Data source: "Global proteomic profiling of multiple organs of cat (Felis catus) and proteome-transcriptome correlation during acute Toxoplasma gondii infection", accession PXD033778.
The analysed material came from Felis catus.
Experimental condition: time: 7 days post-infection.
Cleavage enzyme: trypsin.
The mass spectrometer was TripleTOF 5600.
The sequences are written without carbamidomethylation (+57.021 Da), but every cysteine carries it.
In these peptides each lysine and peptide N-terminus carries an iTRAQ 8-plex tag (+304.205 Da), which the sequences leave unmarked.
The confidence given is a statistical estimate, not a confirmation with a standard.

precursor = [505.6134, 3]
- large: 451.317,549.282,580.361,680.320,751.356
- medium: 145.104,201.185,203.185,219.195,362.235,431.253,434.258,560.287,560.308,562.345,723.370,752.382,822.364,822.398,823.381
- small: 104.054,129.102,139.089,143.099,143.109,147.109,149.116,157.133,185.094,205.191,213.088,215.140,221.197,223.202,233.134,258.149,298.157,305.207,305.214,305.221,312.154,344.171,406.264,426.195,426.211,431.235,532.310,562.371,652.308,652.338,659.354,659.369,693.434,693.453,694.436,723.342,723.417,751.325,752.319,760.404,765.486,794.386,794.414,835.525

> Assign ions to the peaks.
* 104.054 = imm M
* 305.214 = cleaved tag
* 406.264 = a1+
* 434.258 = b1+
* 451.317 = y1+
* 549.282 = b2+
* 562.345 = y2-H2O+
* 580.361 = y2+
* 652.338 = a3+
* 680.320 = b3+
* 693.453 = y3+
* 723.370 = a4+
* 751.356 = b4+
* 822.398 = b5+
* 835.525 = y5+

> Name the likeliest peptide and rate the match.
1. EDMAALEK (prob. 0.99)

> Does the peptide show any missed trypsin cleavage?
It has none.

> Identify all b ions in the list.
b1, b2, b3, b4 and b5.